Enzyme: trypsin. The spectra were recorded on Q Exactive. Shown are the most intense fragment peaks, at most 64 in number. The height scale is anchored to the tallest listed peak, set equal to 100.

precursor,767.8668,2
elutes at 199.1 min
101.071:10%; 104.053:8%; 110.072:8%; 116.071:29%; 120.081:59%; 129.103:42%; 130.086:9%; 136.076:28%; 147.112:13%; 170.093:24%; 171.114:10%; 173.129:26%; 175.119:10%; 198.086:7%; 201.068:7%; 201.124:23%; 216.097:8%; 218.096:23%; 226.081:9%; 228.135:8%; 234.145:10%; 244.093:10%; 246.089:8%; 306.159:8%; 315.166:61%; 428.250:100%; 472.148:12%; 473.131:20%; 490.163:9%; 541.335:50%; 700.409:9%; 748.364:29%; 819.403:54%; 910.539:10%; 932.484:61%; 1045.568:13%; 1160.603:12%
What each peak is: y1+ (175.119), y2+ (306.159), y6+ (748.364), y7+ (819.403), y8+ (932.484), y9+ (1045.568), y10+ (1160.603), b2+ (244.093), b4+ (490.163), b2-H2O+ (226.081), b4-H2O+ (472.148), b4-NH3+ (473.131), a1+ (101.071), a2+ (216.097), imm(M) (104.053)
Call: QDMDILAALEEMR (secure)
Modifications: none; Molecular formula: C63H107N17O23S2; Calculated monoisotopic mass: 1533.7167 Da; Intensity explained: 33%; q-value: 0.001; Neutral mass: 1533.719 Da